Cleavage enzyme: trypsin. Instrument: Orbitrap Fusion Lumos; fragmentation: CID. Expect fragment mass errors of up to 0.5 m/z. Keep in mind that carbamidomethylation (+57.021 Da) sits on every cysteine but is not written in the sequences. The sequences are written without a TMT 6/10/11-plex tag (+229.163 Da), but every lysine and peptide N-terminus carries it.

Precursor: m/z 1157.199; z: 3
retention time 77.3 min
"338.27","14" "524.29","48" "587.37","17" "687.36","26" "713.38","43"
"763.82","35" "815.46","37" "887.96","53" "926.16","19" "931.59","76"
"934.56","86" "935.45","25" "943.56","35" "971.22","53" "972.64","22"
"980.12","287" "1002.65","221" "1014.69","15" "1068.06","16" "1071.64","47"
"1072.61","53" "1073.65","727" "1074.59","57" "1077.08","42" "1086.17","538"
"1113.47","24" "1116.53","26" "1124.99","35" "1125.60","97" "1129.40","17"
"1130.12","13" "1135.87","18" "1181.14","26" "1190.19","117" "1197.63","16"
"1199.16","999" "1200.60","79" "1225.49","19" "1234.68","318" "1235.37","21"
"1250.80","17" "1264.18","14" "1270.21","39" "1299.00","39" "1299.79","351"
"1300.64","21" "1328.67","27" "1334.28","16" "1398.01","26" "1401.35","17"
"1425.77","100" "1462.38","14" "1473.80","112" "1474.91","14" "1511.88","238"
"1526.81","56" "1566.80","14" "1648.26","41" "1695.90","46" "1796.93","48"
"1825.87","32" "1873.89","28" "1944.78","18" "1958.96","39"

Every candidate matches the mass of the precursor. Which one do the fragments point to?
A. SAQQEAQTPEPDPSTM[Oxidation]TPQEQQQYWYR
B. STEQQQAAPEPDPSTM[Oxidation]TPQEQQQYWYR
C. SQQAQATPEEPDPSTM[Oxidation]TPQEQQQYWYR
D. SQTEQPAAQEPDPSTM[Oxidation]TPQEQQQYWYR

The answer is STEQQQAAPEPDPSTM[Oxidation]TPQEQQQYWYR, option B. Matched b and y fragment ions: 24 for A, 29 for B, 21 for C and 25 for D.

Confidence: 0.99
What each peak is: 338.27 [y2], 524.29 [y3], 687.36 [y4], 713.38 [y10 2+], 815.46 [y5], 887.96 [y13 2+], 931.59 [b6], 943.56 [y6], 971.22 [y15-H2O 2+], 972.64 [b16 2+], 980.12 [y15 2+], 1002.65 [b7], 1071.64 [y7], 1073.65 [b8], 1074.59 [b8 M+1], 1077.08 [y17-H2O 2+], 1086.17 [y17 2+], 1190.19 [y19-H2O 2+], 1199.16 [y19 2+], 1200.60 [y8], 1234.68 [y20 2+], 1270.21 [y21 2+], 1299.79 [b10], 1300.64 [b10 M+1], 1328.67 [y9], 1425.77 [y10], 1473.80 [b24 2+], 1511.88 [b12], 1648.26 [b26 2+], 1695.90 [b14], 1796.93 [b15], 1958.96 [y15]